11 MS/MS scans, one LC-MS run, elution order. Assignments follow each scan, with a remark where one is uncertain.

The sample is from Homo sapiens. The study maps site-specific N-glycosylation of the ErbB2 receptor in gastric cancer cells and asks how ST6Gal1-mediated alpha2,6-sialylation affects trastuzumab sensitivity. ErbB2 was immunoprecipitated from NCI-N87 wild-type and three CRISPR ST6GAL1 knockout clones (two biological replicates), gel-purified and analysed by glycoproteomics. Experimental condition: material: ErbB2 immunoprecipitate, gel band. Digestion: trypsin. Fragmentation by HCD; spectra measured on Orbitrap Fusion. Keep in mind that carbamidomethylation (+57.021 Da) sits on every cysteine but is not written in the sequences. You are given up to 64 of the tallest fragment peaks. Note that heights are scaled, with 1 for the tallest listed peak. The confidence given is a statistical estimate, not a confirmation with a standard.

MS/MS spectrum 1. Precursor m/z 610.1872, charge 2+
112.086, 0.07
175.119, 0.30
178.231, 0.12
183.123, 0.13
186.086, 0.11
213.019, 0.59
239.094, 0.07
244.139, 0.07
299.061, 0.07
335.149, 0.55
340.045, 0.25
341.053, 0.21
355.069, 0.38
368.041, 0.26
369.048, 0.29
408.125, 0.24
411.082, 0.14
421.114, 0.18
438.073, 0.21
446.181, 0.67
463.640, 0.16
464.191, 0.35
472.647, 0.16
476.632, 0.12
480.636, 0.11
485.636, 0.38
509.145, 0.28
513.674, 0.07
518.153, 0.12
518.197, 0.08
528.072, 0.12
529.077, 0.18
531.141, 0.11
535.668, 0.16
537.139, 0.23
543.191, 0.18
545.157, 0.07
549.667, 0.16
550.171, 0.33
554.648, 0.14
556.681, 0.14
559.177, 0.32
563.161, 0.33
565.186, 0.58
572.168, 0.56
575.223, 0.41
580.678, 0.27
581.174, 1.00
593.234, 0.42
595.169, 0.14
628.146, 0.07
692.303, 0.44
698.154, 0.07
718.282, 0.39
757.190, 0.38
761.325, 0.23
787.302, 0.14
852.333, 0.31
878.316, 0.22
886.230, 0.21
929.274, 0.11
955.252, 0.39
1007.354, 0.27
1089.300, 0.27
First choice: GQECVEECR plus an iron(III) ion in place of three protons (+52.911 Da), site not determined - 0.90
Peak identities: [(112.086, "immonium R-NH3"), (175.119, "y1"), (186.086, "b2"), (335.149, "y2"), (340.045, "a3"), (368.041, "b3"), (446.181, "y3-H2O"), (464.191, "y3"), (528.072, "b4"), (575.223, "y4-H2O"), (593.234, "y4"), (692.303, "y5"), (852.333, "y6")]

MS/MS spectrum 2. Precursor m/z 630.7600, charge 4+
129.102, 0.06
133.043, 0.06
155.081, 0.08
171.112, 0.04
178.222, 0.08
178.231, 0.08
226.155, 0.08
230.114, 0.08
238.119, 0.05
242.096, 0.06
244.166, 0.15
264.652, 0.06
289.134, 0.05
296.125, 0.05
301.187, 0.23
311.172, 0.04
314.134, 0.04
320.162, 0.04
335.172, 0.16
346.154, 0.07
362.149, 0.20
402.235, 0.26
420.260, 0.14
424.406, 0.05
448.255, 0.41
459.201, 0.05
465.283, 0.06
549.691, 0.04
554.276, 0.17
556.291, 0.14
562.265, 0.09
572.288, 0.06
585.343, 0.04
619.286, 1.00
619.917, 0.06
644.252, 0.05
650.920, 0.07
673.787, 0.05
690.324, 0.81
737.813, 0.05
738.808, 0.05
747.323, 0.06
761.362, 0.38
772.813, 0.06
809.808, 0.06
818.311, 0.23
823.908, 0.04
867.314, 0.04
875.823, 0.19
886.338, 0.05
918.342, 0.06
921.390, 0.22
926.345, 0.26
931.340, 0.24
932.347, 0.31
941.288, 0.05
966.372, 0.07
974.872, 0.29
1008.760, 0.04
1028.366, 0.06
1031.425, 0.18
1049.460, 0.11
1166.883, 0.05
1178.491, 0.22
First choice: CKGP(+15.99)LPTDCCHEQCAAGCTGPK - 0.70
Peak identities: [(129.102, "y1-H2O"), (133.043, "a1"), (155.081, "internal GP"), (226.155, "y2-H2O"), (244.166, "y2"), (289.134, "b2"), (296.125, "internal PTD-H2O"), (301.187, "y3"), (314.134, "internal PTD"), (335.172, "b6^2+"), (346.154, "b3"), (402.235, "y4"), (459.201, "b4"), (554.276, "b5-H2O"), (562.265, "y5"), (572.288, "b5"), (619.286, "y6"), (690.324, "y7"), (761.362, "y8"), (818.311, "y14^2+"), (867.314, "y15-NH3^2+"), (875.823, "y15^2+"), (921.390, "y9"), (926.345, "y16^2+"), (974.872, "y17^2+"), (1031.425, "y18^2+"), (1178.491, "y11")]

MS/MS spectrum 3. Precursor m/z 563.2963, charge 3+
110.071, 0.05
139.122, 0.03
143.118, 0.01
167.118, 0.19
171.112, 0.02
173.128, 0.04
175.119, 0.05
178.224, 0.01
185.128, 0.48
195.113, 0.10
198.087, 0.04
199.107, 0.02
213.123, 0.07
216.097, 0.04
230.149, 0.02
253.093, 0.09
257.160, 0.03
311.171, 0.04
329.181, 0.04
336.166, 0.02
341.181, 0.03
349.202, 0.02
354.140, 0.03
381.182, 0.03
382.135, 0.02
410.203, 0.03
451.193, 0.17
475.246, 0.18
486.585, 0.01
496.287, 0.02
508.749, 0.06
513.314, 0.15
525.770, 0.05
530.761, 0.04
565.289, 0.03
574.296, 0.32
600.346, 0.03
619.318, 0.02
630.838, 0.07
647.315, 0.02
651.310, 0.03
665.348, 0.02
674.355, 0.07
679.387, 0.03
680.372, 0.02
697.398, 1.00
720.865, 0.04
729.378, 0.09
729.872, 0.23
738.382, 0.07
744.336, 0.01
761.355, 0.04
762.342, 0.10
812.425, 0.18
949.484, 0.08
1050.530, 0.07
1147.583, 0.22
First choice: (+42.01)-GLQSLPTHDPSPLQR - 0.80
Peak identities: [(110.071, "immonium H"), (171.112, "internal PT-CO"), (175.119, "y1"), (185.128, "a2"), (195.113, "b2-H2O"), (198.087, "internal QS-H2O"), (199.107, "internal PT"), (213.123, "b2"), (216.097, "internal QS"), (253.093, "internal HD"), (257.160, "y4^2+"), (311.171, "internal LQS-H2O"), (329.181, "internal LQS"), (336.166, "internal PTH"), (341.181, "b3"), (349.202, "y6^2+"), (354.140, "internal THD"), (410.203, "b4-H2O"), (451.193, "internal PTHD"), (475.246, "y8^2+"), (496.287, "y4-NH3"), (513.314, "y4"), (525.770, "y9^2+"), (565.289, "y10-H2O^2+"), (574.296, "y10^2+"), (600.346, "y5"), (630.838, "y11^2+"), (665.348, "y12-H2O^2+"), (674.355, "y12^2+"), (679.387, "y6-H2O"), (680.372, "y6-NH3"), (697.398, "y6"), (729.378, "y13-H2O^2+"), (729.872, "y13-NH3^2+"), (738.382, "y13^2+"), (812.425, "y7"), (949.484, "y8"), (1050.530, "y9"), (1147.583, "y10")]

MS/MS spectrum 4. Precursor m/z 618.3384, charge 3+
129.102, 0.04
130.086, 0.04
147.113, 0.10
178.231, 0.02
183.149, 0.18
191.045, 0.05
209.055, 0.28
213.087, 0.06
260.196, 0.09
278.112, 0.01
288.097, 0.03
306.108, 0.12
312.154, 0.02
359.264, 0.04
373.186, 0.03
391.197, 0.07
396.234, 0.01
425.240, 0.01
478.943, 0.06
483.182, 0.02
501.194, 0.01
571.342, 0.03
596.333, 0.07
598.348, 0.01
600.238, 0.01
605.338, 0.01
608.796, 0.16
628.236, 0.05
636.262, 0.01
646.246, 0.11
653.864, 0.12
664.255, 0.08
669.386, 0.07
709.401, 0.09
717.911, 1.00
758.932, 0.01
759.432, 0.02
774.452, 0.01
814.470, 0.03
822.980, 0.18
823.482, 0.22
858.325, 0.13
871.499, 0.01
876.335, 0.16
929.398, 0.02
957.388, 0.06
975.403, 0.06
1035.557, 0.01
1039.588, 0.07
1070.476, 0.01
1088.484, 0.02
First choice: EGPLPAARPAGATLERPK + a sodium ion in place of a proton (+21.982 Da) (site open) - 0.90
Peak identities: [(129.102, "y1-H2O"), (130.086, "y1-NH3"), (147.113, "y1"), (191.045, "b2-H2O"), (209.055, "b2"), (278.112, "a3"), (288.097, "b3-H2O"), (306.108, "b3"), (396.234, "internal PAAR"), (598.348, "y11^2+"), (669.386, "y13^2+"), (709.401, "y14-NH3^2+"), (717.911, "y14^2+"), (774.452, "y15^2+"), (814.470, "y7"), (822.980, "y16^2+"), (823.482, "y16^2+ isotope"), (871.499, "y8"), (1039.588, "y10")]

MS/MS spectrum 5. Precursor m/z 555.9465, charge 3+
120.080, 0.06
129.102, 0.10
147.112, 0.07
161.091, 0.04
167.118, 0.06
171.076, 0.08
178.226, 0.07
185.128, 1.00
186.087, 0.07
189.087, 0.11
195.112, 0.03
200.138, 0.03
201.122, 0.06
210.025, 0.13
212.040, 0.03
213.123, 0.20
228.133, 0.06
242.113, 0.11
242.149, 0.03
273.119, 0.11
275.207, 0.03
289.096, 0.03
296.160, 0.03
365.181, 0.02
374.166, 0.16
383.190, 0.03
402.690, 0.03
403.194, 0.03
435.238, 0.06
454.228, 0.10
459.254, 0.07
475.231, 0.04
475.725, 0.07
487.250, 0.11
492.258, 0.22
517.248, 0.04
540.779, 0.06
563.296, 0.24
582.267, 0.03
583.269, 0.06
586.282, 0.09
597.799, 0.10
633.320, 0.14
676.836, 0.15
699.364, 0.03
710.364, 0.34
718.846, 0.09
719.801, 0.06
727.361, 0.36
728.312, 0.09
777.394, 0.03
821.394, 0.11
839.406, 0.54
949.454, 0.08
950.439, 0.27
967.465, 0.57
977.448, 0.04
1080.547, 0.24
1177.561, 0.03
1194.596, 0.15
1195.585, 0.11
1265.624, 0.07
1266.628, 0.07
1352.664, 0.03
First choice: (+42.01)-AVTSANIQEFAGCKK - 0.80
Peak identities: [(120.080, "immonium F"), (129.102, "y1-H2O"), (147.112, "y1"), (161.091, "internal TS-CO"), (171.076, "internal TS-H2O"), (185.128, "a2"), (186.087, "internal AN"), (189.087, "internal TS"), (195.112, "b2-H2O"), (200.138, "internal NI-CO"), (201.122, "internal VT"), (213.123, "b2"), (228.133, "internal NI"), (242.149, "internal IQ"), (273.119, "internal SAN"), (275.207, "y2"), (289.096, "internal AGC"), (296.160, "b3-H2O"), (374.166, "internal TSAN"), (383.190, "b4-H2O"), (435.238, "y3"), (454.228, "b5-H2O"), (475.231, "y4-NH3"), (475.725, "y8-NH3^2+"), (492.258, "y4"), (540.779, "y9^2+"), (563.296, "y5"), (586.282, "b6"), (597.799, "y10^2+"), (633.320, "y11^2+"), (676.836, "y12^2+"), (699.364, "b7"), (710.364, "y6"), (718.846, "y13-NH3^2+"), (727.361, "y13^2+"), (821.394, "y7-H2O"), (839.406, "y7"), (949.454, "y8-H2O"), (950.439, "y8-NH3"), (967.465, "y8"), (1080.547, "y9"), (1177.561, "y10-NH3"), (1194.596, "y10"), (1265.624, "y11"), (1266.628, "y11 isotope"), (1352.664, "y12")]

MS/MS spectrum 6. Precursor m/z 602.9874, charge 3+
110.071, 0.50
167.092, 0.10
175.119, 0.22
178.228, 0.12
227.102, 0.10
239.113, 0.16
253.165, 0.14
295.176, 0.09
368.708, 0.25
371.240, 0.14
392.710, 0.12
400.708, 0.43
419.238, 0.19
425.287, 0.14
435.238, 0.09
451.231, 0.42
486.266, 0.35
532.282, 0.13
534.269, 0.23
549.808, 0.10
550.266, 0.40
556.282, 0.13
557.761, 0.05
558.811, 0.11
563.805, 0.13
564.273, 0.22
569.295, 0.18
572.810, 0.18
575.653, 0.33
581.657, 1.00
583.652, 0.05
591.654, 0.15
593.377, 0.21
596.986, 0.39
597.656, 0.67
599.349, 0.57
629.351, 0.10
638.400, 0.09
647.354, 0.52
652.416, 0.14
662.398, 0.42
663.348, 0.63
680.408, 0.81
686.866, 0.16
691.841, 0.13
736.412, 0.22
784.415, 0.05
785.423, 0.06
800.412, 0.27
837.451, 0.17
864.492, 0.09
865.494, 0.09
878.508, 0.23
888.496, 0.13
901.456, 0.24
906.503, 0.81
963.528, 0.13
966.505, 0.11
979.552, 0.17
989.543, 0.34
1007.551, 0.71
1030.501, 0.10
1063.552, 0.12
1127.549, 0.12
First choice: (+42.01)-LRLPASPETHLDM(+15.99)LR - 0.60
Peak identities: [(110.071, "immonium H"), (175.119, "y1"), (227.102, "internal PE"), (239.113, "internal TH"), (295.176, "b2-NH3"), (368.708, "y6-CH4SO^2+"), (371.240, "y3-CH4SO"), (400.708, "y6^2+"), (425.287, "b3"), (435.238, "y3"), (451.231, "y7^2+"), (486.266, "y4-CH4SO"), (550.266, "y4"), (563.805, "b10-H2O^2+"), (572.810, "b10^2+"), (581.657, "parent-CH4SO^3+"), (593.377, "b5"), (596.986, "parent-H2O^3+"), (599.349, "y5-CH4SO"), (629.351, "b11^2+"), (652.416, "a6"), (662.398, "b6-H2O"), (663.348, "y5"), (680.408, "b6"), (686.866, "b12^2+"), (691.841, "y12^2+"), (736.412, "y6-CH4SO"), (800.412, "y6"), (878.508, "a8"), (888.496, "b8-H2O"), (901.456, "y7"), (906.503, "b8"), (966.505, "y8-CH4SO"), (979.552, "a9"), (989.543, "b9-H2O"), (1007.551, "b9"), (1030.501, "y8"), (1063.552, "y9-CH4SO"), (1127.549, "y9")]

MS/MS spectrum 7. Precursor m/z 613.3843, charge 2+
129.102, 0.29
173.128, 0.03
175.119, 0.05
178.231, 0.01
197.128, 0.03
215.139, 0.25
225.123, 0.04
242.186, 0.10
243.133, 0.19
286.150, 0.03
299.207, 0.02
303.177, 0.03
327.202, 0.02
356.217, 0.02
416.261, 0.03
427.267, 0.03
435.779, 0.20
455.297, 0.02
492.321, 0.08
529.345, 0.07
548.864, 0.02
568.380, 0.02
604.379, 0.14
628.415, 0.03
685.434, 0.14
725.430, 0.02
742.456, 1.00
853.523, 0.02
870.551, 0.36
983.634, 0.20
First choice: EILKGGVLIQR - 0.99
PTMs: none
Chemical formula: C55H100N16O15
Precursor mass error: -1.1 ppm
Share of listed intensity explained: 88%
Specificity: one end was not made by the enzyme
Order not fixed by the main ion series: none
Peak identities: [(175.119, "y1"), (215.139, "a2"), (225.123, "b2-H2O"), (242.186, "internal LK"), (243.133, "b2"), (286.150, "y2-NH3"), (299.207, "internal LKG"), (303.177, "y2"), (327.202, "internal GGVL"), (356.217, "b3"), (416.261, "y3"), (427.267, "y8-NH3^2+"), (435.779, "y8^2+"), (492.321, "y9^2+"), (529.345, "y4"), (548.864, "y10^2+"), (604.379, "parent-H2O^2+"), (628.415, "y5"), (685.434, "y6"), (725.430, "y7-NH3"), (742.456, "y7"), (853.523, "y8-NH3"), (870.551, "y8"), (983.634, "y9")]

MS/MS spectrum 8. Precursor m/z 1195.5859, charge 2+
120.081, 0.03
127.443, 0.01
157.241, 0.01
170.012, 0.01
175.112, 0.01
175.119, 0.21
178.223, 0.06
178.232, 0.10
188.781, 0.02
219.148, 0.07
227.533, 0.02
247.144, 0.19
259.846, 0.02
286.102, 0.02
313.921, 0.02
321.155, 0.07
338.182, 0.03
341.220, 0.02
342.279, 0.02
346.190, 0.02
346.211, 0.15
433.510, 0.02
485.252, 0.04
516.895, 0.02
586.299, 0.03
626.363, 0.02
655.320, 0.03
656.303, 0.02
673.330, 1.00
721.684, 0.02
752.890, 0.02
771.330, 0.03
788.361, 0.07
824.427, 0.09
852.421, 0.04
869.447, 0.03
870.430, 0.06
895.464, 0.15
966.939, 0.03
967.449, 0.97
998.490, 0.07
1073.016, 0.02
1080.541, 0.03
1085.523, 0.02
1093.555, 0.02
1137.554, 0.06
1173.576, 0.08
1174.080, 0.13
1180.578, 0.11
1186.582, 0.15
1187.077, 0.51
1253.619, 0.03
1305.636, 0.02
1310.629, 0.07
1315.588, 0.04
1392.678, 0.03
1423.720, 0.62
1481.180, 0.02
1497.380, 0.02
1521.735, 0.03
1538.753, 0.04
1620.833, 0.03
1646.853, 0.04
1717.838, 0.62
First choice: FVVIQNEDLGPASPLDSTFYR with a sodium ion in place of a proton (+21.982 Da) (unlocalised) - 0.90
Peak identities: [(120.081, "immonium F"), (175.119, "y1"), (219.148, "a2"), (247.144, "b2"), (321.155, "y2-NH3"), (338.182, "y2"), (341.220, "internal VIQ"), (346.211, "b3"), (485.252, "y3"), (586.299, "y4"), (655.320, "y5-H2O"), (656.303, "y5-NH3"), (673.330, "y5"), (771.330, "y6-NH3"), (788.361, "y6"), (824.427, "a7"), (852.421, "b7"), (967.449, "b8"), (998.490, "y8"), (1080.541, "b9"), (1085.523, "y9"), (1137.554, "b10"), (1186.582, "parent-H2O^2+"), (1187.077, "parent-NH3^2+"), (1253.619, "y11"), (1305.636, "b12"), (1310.629, "y12"), (1392.678, "b13"), (1423.720, "y13"), (1521.735, "y14-NH3"), (1538.753, "y14"), (1717.838, "b16")]

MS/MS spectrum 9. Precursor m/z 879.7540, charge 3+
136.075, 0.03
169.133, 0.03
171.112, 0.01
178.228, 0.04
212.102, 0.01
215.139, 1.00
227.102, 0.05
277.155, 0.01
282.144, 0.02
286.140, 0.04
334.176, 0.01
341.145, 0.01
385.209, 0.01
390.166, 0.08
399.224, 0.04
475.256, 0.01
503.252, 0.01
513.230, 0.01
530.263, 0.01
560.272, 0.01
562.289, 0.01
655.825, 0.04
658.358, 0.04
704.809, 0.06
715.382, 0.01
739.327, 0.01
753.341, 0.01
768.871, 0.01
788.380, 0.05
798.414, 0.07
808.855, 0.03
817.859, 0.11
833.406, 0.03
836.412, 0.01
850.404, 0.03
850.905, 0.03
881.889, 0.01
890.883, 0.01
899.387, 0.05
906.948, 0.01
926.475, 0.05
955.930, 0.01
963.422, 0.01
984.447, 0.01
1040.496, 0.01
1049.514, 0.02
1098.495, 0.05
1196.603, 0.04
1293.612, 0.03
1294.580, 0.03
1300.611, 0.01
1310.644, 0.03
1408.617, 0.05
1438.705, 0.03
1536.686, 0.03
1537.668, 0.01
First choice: GAPPSTFKGT(+79.97)PTAENPEYLGLDVPV - 0.50; else GAPPS(+79.97)TFKGTPTAENPEYLGLDVPV - 0.20; else GAPPST(+79.97)FKGTPTAENPEYLGLDVPV - 0.05; else GAPPSTFKGTPT(+79.97)AENPEYLGLDVPV - 0.05
Peak identities for the first candidate: [(136.075, "immonium Y"), (171.112, "internal LG"), (212.102, "internal NP"), (215.139, "y2"), (227.102, "internal PE"), (277.155, "internal YL"), (282.144, "internal PPS"), (286.140, "internal PST"), (334.176, "internal YLG"), (341.145, "internal ENP"), (385.209, "internal GLDV"), (390.166, "internal PEY"), (399.224, "internal LGLD"), (503.252, "internal PEYL"), (513.230, "internal PTAEN"), (530.263, "internal PPSTF"), (560.272, "internal PEYLG"), (658.358, "internal PPSTFK"), (808.855, "b16-NH3^2+"), (881.889, "b17^2+"), (926.475, "b10-H3PO4"), (963.422, "b18^2+"), (1293.612, "b13"), (1438.705, "b15-H3PO4"), (1536.686, "b15")]

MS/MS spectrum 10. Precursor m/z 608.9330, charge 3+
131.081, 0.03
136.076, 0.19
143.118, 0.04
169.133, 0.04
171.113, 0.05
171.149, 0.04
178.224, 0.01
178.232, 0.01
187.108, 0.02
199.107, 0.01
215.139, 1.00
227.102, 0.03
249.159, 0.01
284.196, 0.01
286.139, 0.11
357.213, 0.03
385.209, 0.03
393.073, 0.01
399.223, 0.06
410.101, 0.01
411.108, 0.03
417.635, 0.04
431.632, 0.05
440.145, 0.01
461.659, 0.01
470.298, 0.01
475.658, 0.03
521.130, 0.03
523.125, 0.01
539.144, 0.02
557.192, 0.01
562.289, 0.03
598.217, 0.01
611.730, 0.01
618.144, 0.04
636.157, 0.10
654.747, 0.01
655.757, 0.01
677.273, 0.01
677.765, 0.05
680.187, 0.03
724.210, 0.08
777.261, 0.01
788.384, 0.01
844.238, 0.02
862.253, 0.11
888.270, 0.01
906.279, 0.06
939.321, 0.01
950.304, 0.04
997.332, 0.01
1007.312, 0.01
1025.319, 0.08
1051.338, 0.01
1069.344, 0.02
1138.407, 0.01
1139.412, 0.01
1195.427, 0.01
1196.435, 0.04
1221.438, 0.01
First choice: GTPTAENPEYLGLDVPV with an iron(III) ion in place of three protons (+52.911 Da) (unlocalised) - 0.40
Peak identities: [(131.081, "a2"), (136.076, "immonium Y"), (143.118, "internal LG-CO"), (171.113, "internal LG"), (199.107, "internal TP"), (215.139, "y2"), (227.102, "internal PE"), (284.196, "internal LGL"), (286.139, "internal GLD"), (385.209, "internal GLDV"), (399.223, "internal LGLD"), (724.210, "b7"), (950.304, "b9")]

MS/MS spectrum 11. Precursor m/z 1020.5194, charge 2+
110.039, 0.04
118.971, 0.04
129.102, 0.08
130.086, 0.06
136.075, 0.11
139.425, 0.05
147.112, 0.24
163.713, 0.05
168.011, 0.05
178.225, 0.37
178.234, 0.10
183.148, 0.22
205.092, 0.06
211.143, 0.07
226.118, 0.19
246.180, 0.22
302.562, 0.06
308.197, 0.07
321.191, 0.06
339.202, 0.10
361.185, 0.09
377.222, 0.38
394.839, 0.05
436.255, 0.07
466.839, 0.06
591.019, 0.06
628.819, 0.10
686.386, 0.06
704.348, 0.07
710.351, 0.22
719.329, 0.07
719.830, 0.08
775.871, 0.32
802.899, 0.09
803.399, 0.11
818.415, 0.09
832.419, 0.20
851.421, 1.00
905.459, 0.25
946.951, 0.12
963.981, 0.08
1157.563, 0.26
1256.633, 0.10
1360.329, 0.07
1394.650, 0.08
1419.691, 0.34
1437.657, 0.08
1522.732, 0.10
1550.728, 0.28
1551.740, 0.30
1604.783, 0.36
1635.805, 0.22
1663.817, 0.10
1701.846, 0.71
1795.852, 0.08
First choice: LPQPPICTIDVYMIMVK with a sodium ion in place of a proton (+21.982 Da); the site is not settled - 0.90
Peak identities: [(129.102, "y1-H2O"), (130.086, "y1-NH3"), (136.075, "immonium Y"), (147.112, "y1"), (183.148, "a2"), (211.143, "b2"), (226.118, "internal PQ"), (246.180, "y2"), (308.197, "internal PPI"), (321.191, "b3-H2O"), (339.202, "b3"), (377.222, "y3"), (436.255, "b4"), (802.899, "y13^2+"), (803.399, "y13^2+ isotope"), (851.421, "y14^2+"), (963.981, "y16^2+"), (1157.563, "b10"), (1256.633, "b11"), (1394.650, "y11"), (1419.691, "b12"), (1522.732, "a13"), (1550.728, "b13"), (1551.740, "b13 isotope"), (1604.783, "y13"), (1663.817, "b14"), (1701.846, "y14")]